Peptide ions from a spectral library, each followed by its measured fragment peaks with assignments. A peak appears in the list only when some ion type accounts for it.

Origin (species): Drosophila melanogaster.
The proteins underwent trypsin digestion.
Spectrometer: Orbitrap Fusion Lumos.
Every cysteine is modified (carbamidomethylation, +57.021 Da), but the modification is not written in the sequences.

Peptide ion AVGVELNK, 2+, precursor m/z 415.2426
659.372 <100.00%>[y6] 143.117 <54.20%>[a2] 129.101 <21.29%>[y1-H2O] 261.155 <16.42%>[y2] 286.139 <12.52%>[int. GVE]
171.112 <12.27%>[b2] 503.281 <11.86%>[y4] 374.238 <10.35%>[y3] 157.096 <6.76%>[int. VG] 147.112 <5.79%>[y1]
399.221 <4.17%>[int. GVEL] 244.130 <4.10%>[y2-NH3] 406.236 <4.10%>[prec-H2O++] 228.133 <3.76%>[b3] 130.085 <2.10%>[y1-NH3]
Conf.: 0.99